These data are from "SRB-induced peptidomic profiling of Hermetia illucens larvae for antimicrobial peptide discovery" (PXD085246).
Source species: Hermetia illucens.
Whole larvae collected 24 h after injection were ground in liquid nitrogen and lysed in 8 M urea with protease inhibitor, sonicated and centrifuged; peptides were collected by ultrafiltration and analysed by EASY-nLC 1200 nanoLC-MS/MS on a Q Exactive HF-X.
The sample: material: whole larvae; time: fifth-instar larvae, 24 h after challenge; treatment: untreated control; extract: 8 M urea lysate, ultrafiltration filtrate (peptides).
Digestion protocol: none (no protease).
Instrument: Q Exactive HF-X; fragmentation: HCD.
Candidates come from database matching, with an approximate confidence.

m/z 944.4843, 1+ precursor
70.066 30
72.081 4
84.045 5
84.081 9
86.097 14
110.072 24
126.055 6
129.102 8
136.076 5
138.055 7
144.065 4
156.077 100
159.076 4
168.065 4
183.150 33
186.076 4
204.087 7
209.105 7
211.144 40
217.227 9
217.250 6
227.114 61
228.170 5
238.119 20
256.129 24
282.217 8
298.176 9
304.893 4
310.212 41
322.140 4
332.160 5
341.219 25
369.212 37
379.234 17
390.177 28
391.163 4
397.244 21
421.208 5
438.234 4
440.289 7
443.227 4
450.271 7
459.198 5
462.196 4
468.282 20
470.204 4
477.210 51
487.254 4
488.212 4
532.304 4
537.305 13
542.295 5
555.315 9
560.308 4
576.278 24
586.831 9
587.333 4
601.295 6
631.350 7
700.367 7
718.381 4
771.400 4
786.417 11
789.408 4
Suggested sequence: ASPLVSYAH (prob. 50%); else ASPIVSYAH (prob. 50%)
Neutral mass: 943.477 Da
Peak annotations, assuming the first: imm. P (70.066) | imm. V (72.081) | imm. L/I (86.097) | imm. H (110.072) | imm. Y (136.076) | y1 (156.077) | b2 (159.076) | PL-CO internal (183.150) | y2-H2O (209.105) | PL internal (211.144) | y2 (227.114) | b3 (256.129) | SPL internal (298.176) | PLV internal (310.212) | SYA internal (322.140) | a4 (341.219) | b4 (369.212) | y3 (390.177) | SPLV internal (397.244) | VSYA internal (421.208) | a5 (440.289) | b5-H2O (450.271) | y4-H2O (459.198) | b5 (468.282) | y4 (477.210) | b6-H2O (537.305) | b6 (555.315) | PLVSY internal (560.308) | y5 (576.278) | PLVSYA internal (631.350) | b7-H2O (700.367) | b7 (718.381) | b8-H2O (771.400) | y7 (786.417) | b8 (789.408)